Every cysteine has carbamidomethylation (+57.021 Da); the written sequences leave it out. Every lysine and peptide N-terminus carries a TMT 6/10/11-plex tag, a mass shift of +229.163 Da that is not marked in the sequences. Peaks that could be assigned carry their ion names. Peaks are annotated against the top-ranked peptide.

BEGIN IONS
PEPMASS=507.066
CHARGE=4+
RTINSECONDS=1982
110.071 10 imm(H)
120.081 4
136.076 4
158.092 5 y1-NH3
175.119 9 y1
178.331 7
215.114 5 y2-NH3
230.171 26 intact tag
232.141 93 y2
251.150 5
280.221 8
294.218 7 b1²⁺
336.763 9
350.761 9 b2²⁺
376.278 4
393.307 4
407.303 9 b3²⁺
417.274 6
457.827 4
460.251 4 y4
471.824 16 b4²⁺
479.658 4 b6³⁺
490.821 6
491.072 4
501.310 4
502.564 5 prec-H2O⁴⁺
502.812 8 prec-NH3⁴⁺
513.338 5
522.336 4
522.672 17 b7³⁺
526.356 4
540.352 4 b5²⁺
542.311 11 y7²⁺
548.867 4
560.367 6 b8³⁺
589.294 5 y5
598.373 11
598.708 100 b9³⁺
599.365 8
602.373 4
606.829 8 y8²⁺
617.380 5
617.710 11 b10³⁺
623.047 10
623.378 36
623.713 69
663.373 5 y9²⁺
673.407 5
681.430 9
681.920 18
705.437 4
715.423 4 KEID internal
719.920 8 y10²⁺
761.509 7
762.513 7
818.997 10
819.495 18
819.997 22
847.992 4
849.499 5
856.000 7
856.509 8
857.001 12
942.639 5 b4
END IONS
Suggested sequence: KLLEHKEIDGR
Assignment confidence: 99%
Modifications: only the fixed ones
Calculated mass: 2024.2351 Da
Bond coverage: 10 of 10
Species: Homo sapiens
Measured neutral mass: 2024.235 Da

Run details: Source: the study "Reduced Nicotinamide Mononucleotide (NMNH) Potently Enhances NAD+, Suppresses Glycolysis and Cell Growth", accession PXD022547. The sample comes from Homo sapiens. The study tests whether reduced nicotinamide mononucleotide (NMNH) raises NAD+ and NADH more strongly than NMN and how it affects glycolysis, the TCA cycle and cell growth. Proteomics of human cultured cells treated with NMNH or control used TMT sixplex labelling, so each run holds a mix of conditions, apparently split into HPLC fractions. The sample: material: cultured cells. Enzymatic digestion was performed using trypsin. MS2 spectra: HCD, acquired on Orbitrap Fusion Lumos.